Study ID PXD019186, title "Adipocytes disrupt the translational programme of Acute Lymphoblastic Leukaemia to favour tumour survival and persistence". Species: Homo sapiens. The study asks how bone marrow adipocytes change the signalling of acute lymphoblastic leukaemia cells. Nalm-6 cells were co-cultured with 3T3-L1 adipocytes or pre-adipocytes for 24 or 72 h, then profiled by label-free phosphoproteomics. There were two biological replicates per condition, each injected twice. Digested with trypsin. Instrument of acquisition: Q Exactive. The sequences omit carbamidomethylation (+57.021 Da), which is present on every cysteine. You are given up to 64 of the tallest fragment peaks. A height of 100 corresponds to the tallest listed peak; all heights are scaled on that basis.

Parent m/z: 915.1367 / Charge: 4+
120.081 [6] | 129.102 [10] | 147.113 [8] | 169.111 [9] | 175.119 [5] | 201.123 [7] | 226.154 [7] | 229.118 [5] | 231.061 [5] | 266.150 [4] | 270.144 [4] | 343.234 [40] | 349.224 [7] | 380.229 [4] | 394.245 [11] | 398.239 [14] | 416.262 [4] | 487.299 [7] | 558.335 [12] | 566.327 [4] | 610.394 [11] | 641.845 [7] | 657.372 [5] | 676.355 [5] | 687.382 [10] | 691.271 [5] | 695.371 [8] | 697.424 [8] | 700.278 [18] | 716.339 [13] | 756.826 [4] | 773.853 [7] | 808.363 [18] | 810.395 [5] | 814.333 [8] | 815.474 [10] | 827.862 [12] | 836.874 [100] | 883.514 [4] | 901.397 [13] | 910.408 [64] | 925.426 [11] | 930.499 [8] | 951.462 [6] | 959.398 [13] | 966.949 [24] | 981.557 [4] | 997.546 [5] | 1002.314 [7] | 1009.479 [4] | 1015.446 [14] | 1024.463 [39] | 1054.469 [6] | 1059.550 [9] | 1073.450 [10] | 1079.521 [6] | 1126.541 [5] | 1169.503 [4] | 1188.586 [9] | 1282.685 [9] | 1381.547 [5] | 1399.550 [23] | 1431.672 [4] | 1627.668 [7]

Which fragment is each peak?
immonium F 120.081
y1+ 175.119
internal DI-CO 201.123
b2+ 226.154
internal DI 229.118
internal DD 231.061
internal PAT 270.144
b4-H2O+ 380.229
b4+ 398.239
y3+ 416.262
y4+ 487.299
y5+ 558.335
b6+ 566.327
y6+ 687.382
b13-H2O++ 691.271
b7+ 695.371
b13++ 700.278
y12++ 716.339
b14++ 756.826
y13++ 773.853
y14-H3PO4++ 808.363
b8+ 810.395
b15++ 814.333
y7+ 815.474
y15-H3PO4++ 836.874
y16-H3PO4++ 910.408
b9+ 925.426
y8+ 930.499
y16++ 959.398
y17-H3PO4++ 966.949
y18-H3PO4++ 1024.463
b10+ 1054.469
y9+ 1059.550
y18++ 1073.450
b11+ 1169.503
y10+ 1188.586
b13-H2O+ 1381.547
b13+ 1399.550
y12+ 1431.672
b15+ 1627.668

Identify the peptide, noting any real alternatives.
KPATPAEDDEDDDIDLFGS[+79.9663]DNEEEDKEAAQLR 0.99

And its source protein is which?
Elongation factor 1-delta (EEF1D, P29692), residues 144 to 175.

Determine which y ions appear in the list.
y1, y3, y4, y5, y6, y7, y8, y9, y10, y12, y13, y16 and y18.

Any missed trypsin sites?
1 (after K26).